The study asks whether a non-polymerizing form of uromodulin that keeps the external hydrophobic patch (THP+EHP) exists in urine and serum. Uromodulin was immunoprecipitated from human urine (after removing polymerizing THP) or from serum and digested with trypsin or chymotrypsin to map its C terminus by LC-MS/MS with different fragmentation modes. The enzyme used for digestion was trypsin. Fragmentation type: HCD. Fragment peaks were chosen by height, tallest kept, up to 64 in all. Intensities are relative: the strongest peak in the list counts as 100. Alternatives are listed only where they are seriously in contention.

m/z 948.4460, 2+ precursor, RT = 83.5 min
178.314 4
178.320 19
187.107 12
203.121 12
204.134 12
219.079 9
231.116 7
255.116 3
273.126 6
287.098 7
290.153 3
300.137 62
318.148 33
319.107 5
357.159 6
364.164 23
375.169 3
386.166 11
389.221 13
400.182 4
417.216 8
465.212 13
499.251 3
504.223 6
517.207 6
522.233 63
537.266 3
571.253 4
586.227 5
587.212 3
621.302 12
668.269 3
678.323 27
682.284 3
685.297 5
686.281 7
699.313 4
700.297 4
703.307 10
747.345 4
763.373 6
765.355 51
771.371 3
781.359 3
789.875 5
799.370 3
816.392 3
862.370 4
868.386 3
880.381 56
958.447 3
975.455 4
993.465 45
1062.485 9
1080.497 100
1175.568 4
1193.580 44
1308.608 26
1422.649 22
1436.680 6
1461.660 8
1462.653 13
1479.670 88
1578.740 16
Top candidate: VSMVGNDLSLDSGVGTC[Carbamidomethyl]GK
Confidence: near certain
Other contenders: none
Mods: carbamidomethylation on C17 | Intensity explained: 90% | Order not shown by the fragments: V1-S2, G18-K19
Matched peaks:
178.314 4 unassigned
178.320 19 unassigned
187.107 12 b2
203.121 12 internal-MV-CO
204.134 12 y2
219.079 9 internal-SM
231.116 7 internal-MV
255.116 3 unassigned
273.126 6 unassigned
287.098 7 internal-GND
290.153 3 a3
300.137 62 b3-H2O
318.148 33 b3
319.107 5 internal-GTC[Carbamidomethyl]
357.159 6 unassigned
364.164 23 y3
375.169 3 internal-SMVG
386.166 11 internal-VGND
389.221 13 a4
400.182 4 internal-GNDL
417.216 8 b4
465.212 13 y4
499.251 3 unassigned
504.223 6 y5-H2O
517.207 6 unassigned
522.233 63 y5
537.266 3 unassigned
571.253 4 b6-NH3
586.227 5 unassigned
587.212 3 unassigned
621.302 12 y6
668.269 3 unassigned
678.323 27 y7
682.284 3 unassigned
685.297 5 b7-H2O
686.281 7 b7-NH3
699.313 4 unassigned
700.297 4 unassigned
703.307 10 b7
747.345 4 y8-H2O
763.373 6 unassigned
765.355 51 y8
771.371 3 unassigned
781.359 3 y16-NH3++
789.875 5 y16++
799.370 3 b8-NH3
816.392 3 b8
862.370 4 y9-H2O
868.386 3 unassigned
880.381 56 y9
958.447 3 unassigned
975.455 4 y10-H2O
993.465 45 y10
1062.485 9 y11-H2O
1080.497 100 y11
1175.568 4 y12-H2O
1193.580 44 y12
1308.608 26 y13
1422.649 22 y14
1436.680 6 unassigned
1461.660 8 y15-H2O
1462.653 13 y15-NH3
1479.670 88 y15
1578.740 16 y16